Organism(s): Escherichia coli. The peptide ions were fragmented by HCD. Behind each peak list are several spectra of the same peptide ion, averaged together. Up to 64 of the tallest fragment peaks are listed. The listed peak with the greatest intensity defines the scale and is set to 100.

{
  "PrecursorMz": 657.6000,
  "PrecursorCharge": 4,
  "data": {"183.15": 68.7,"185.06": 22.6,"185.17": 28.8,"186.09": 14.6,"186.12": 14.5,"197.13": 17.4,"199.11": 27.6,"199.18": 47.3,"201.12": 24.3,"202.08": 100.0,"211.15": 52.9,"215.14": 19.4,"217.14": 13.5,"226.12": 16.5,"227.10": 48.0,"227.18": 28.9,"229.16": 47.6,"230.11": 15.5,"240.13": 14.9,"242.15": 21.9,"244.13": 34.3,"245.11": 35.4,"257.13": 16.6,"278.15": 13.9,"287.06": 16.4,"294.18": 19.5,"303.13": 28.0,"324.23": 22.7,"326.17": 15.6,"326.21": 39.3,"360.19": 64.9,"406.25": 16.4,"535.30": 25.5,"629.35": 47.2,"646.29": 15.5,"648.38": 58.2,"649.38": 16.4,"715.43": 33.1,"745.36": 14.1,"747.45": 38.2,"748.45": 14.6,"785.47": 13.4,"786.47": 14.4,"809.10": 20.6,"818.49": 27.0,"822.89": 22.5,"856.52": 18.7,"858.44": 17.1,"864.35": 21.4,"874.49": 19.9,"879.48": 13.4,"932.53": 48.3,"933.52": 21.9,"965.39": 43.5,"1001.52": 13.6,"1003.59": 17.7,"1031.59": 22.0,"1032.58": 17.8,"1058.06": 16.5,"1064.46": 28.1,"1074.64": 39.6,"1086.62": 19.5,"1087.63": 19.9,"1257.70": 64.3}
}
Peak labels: 278.15 = y2+ +MK, 406.25 = y3+ +K, 535.30 = y4+ +E, 648.38 = y5+ +L, 747.45 = y6+ +V, 818.49 = y7+ +A, 932.53 = y8+ +N, 1031.59 = y9+ +V, 1257.70 = y11+ +PE, 629.35 = y11++, 1001.52 = y18++, 1058.06 = y19++ +L, 202.08 = b2+ +SN, 303.13 = b3+ +T, 185.06 = b2-NH3+, 879.48 = b9-H2O+, 324.23 = internal PIL, 326.17 = internal PEV, 748.45 = y6+ isotope, 933.52 = y8+ isotope, 1032.58 = y9+ isotope
Shortlist:
1. SNTPILVDGKDVMPEVNAVLEKMK	99%
Molecular formula: C114H195N29O37S2
Share of listed intensity explained: 36%
Backbone bonds with an ion: 13 of 23